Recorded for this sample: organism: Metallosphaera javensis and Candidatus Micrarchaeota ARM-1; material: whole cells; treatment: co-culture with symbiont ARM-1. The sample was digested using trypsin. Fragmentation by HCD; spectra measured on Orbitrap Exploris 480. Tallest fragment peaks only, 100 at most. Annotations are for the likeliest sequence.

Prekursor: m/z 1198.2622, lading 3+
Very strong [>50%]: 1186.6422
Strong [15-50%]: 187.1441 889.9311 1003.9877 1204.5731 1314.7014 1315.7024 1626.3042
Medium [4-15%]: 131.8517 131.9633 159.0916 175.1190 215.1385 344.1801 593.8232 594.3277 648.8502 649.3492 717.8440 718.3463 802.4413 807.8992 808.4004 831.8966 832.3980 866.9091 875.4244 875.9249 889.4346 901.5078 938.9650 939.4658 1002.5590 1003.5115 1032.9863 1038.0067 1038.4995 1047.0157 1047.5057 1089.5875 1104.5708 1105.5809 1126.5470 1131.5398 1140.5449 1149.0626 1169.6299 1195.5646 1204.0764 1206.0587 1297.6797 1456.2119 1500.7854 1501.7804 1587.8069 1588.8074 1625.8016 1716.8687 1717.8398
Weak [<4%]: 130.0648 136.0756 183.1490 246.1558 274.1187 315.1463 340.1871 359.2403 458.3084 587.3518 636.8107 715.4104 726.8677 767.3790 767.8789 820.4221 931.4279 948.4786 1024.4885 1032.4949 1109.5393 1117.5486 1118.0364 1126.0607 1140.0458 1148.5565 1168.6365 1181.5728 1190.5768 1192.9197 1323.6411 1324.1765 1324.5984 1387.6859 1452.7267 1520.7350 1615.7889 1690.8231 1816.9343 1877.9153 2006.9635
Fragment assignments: [(175.12, "y1"), (246.16, "y2"), (359.24, "y3"), (458.31, "y4"), (587.35, "y5"), (715.41, "y6"), (802.44, "y7"), (901.51, "y8"), (1002.56, "y9"), (1089.59, "y10"), (1186.64, "y11"), (593.82, "y11^2+"), (1314.70, "y12"), (1500.79, "y13"), (1587.81, "y14"), (1716.87, "y15"), (215.14, "b2"), (344.18, "b3"), (820.42, "b7"), (948.48, "b8"), (1104.57, "b9"), (807.90, "b13^2+"), (889.43, "b14^2+"), (938.97, "b15^2+"), (1047.02, "b17^2+"), (1140.05, "b18^2+"), (1204.08, "b19^2+"), (1168.64, "y11-H2O"), (1169.63, "y11-NH3"), (1297.68, "y12-NH3"), (648.85, "y12-H2O^2+"), (649.35, "y12-NH3^2+"), (717.84, "b12-NH3^2+"), (1038.01, "b17-H2O^2+"), (1038.50, "b17-NH3^2+"), (1131.54, "b18-NH3^2+"), (1195.56, "b19-NH3^2+"), (187.14, "a2"), (274.12, "int. SW"), (315.15, "int. WQ"), (340.19, "int. IEP"), (136.08, "Y immonium"), (159.09, "W immonium"), (594.33, "y11^2+ isotope"), (718.35, "b12-NH3^2+ isotope"), (808.40, "b13^2+ isotope"), (889.93, "b14^2+ isotope"), (939.47, "b15^2+ isotope"), (1105.58, "b9 isotope"), (1140.54, "b18^2+ isotope"), (1315.70, "y12 isotope"), (1501.78, "y13 isotope"), (1588.81, "y14 isotope")]
Matches:
1) TIEPIEHQRPSYYYVESWQPSTVSQEVIAR	99%
Chemical formula: C162H242N42O51
Precursor error: +0.4 ppm
Intensity explained: 66%
Bonds covered: 22 of 29
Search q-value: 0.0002
Order taken from the database: T1-I2, P4-H7, P10-Y13